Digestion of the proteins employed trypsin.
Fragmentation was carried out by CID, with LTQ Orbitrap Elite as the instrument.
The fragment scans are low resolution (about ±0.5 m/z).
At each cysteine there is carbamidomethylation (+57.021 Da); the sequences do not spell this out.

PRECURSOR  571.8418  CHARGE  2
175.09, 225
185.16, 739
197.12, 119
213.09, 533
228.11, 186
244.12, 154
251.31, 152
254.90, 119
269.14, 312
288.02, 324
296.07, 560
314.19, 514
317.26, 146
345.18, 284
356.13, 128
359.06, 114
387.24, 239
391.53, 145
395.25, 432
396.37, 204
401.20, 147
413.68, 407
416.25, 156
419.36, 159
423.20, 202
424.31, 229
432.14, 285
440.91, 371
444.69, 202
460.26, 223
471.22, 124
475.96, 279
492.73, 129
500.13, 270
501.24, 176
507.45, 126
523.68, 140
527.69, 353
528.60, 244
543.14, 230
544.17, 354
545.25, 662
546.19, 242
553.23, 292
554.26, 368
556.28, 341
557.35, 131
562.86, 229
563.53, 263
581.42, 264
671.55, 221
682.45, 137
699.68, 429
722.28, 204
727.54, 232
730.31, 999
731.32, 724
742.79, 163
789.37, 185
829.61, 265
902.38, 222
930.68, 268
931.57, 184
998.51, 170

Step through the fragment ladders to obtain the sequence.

The precursor at m/z 571.8418 with charge 2+ has a neutral mass of 1141.669 Da.

y ions in order from the C-terminus, measured from water plus a proton (19.018):
y1 175.09: +156.07 = R
y2 288.02: +112.93 = L/I
y3 416.25: +128.23 = K/Q
y4 544.17: +127.92 = K/Q
y5 730.31: +186.14 = W
y6 829.61: +99.30 = V
Remaining mass between the last y ion and MH+: 313.07 = a gap (residues unknown)

For the b series, read from the N-terminus and start from a proton (1.007):
b2 213.09: +212.08 = a gap consistent with D + P, or L/I + V
b3 314.19: +101.10 = T
b 727.54: +413.35 = a gap (residues unknown)
Step from the final b ion to the whole peptide (MH+ - H2O): 397.13 = a gap (residues unknown)

These steps get as far as [gap 212.08]TVW(K/Q)(K/Q)LR, leaving the gaps open. Any L could be I.

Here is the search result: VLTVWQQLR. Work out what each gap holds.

212.08 Da is VL, whose residues add up to 212.152.
The peptide's calculated mass is 1141.661 Da.

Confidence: 99%
Assigned peaks: y1 175.09; y2 288.02; y3 416.25; y4 544.17; y5 730.31; y6 829.61; b2 213.09; b3 314.19; b6 727.54; b3-H2O 296.07; b4-H2O 395.25; a2 185.16; prec-H2O(2+) 562.86